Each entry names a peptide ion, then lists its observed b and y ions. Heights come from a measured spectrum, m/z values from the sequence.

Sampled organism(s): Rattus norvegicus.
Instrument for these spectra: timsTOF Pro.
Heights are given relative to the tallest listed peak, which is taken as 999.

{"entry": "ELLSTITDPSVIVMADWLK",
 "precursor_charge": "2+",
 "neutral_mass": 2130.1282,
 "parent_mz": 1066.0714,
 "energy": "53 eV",
 "mz_array": [443.250,446.276,632.340,657.382,758.429,862.449,873.456,970.509,975.533,1258.686,1368.762,1373.713],
 "intensity_array": [924,478,255,436,999,521,213,446,691,850,574,468],
 "assignment": ["b4","y3","y5","b6","b7","y7","b8","b9","y8","y11","b13","y12"]}

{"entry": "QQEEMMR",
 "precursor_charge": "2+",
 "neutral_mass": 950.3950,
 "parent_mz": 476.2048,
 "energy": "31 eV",
 "mz_array": [257.124,306.159,437.200,566.242,695.285,777.291,823.344],
 "intensity_array": [758,500,569,457,999,199,236],
 "assignment": ["b2","y2","y3","y4","y5","b6","y6"]}

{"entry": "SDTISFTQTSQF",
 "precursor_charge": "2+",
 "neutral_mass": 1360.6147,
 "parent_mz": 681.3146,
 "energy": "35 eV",
 "mz_array": [294.145,304.114,381.177,417.198,482.225,504.230,610.283,651.298,711.331,858.399,880.405,945.431,981.452,1058.515],
 "intensity_array": [801,999,558,81,486,576,252,891,576,288,315,360,621,288],
 "assignment": ["y2","b3","y3","b4","y4","b5","y5","b6","y6","y7","b8","y8","b9","y9"]}

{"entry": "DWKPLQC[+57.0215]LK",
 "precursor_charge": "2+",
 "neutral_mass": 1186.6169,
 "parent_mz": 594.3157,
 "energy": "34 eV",
 "mz_array": [302.114,420.228,527.261,548.286,640.345,661.370,758.423,886.518,928.435],
 "intensity_array": [530,518,337,313,385,415,999,325,295],
 "assignment": ["b2","y3","b4","y4","b5","y5","y6","y7","b7"]}

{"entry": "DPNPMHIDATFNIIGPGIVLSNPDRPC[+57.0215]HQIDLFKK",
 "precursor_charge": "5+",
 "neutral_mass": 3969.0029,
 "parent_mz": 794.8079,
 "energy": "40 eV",
 "mz_array": [535.360,546.743,620.277,650.387,677.298,692.282,721.390,733.840,805.366,884.452,895.930,927.968,984.510,991.430,1090.586,1092.478,1167.623,1239.546,1252.676],
 "intensity_array": [385,541,999,562,697,427,968,583,448,219,552,343,926,312,593,552,645,510,520],
 "assignment": ["y4","b10 2+","b11 2+","y5","b12 2+","b6","y11 2+","b13 2+","b7","y14 2+","b17 2+","y15 2+","y16 2+","b9","y18 2+","b10","y20 2+","b11","y22 2+"]}

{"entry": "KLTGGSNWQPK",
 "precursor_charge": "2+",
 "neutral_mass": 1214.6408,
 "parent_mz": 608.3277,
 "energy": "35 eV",
 "mz_array": [242.186,244.166,343.234,372.224,457.277,544.309,558.303,658.352,672.346,759.378,816.400,844.431,873.421,972.490,974.469,1069.542,1087.553],
 "intensity_array": [329,456,576,268,188,141,33,268,224,243,427,214,463,767,999,94,579],
 "assignment": ["b2","y2","b3","y3","b5","b6","y4","b7","y5","y6","y7","b8","y8","b9","y9","b10","y10"]}

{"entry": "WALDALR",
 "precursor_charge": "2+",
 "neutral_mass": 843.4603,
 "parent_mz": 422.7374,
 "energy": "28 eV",
 "mz_array": [258.124,288.203,359.240,474.267,587.351,658.388],
 "intensity_array": [193,124,169,179,258,999],
 "assignment": ["b2","y2","y3","y4","y5","y6"]}

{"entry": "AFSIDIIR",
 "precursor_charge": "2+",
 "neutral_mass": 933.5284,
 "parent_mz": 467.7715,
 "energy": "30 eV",
 "mz_array": [219.113,288.203,306.145,401.287,516.314,629.398,716.430,863.499],
 "intensity_array": [394,591,324,999,760,359,859,281],
 "assignment": ["b2","y2","b3","y3","y4","y5","y6","y7"]}

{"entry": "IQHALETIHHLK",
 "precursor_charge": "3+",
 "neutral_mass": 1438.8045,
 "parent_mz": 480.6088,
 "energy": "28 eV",
 "mz_array": [242.150,374.727,379.209,397.256,495.790,531.309,534.315,563.330,590.815,599.838,647.357,647.399,692.373,748.446,793.420,877.489,990.573,1043.563,1061.610],
 "intensity_array": [954,754,372,563,999,572,409,245,654,726,572,200,236,263,500,436,490,236,563],
 "assignment": ["b2","y6 2+","b3","y3","y8 2+","y9 2+","y4","b5","b10 2+","y10 2+","b11 2+","y5","b6","y6","b7","y7","y8","b9","y9"]}

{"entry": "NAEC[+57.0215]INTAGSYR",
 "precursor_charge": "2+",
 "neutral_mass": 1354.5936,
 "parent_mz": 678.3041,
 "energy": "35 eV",
 "mz_array": [315.130,475.161,482.236,553.273,654.321,768.363,881.448,1041.478,1170.521],
 "intensity_array": [512,333,763,999,260,617,609,414,211],
 "assignment": ["b3","b4","y4","y5","y6","y7","y8","y9","y10"]}